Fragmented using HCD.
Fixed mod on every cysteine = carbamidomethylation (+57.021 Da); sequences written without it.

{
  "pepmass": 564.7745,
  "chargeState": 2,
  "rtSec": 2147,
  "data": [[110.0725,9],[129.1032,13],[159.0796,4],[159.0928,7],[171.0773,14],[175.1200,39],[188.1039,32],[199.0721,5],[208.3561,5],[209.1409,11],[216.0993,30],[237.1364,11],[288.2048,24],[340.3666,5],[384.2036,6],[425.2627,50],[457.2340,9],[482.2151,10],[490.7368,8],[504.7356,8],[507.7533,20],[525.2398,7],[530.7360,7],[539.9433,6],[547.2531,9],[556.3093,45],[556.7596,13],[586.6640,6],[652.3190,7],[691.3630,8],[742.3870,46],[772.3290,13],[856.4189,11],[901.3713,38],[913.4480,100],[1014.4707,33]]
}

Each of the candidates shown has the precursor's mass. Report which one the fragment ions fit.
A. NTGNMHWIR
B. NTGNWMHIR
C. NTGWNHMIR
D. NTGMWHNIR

NTGNWMHIR, candidate B. Compare the matched b and y ions: 8 for A, 10 for B, 8 for C and 7 for D.

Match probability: 99%
Peak identities: 175.1200 -> y1, 288.2048 -> y2, 425.2627 -> y3, 556.3093 -> y4, 742.3870 -> y5, 856.4189 -> y6, 913.4480 -> y7, 457.2340 -> y7++, 507.7533 -> y8++, 216.0993 -> b2, 199.0721 -> b2-NH3, 188.1039 -> a2, 110.0725 -> imm. H, 159.0928 -> imm. W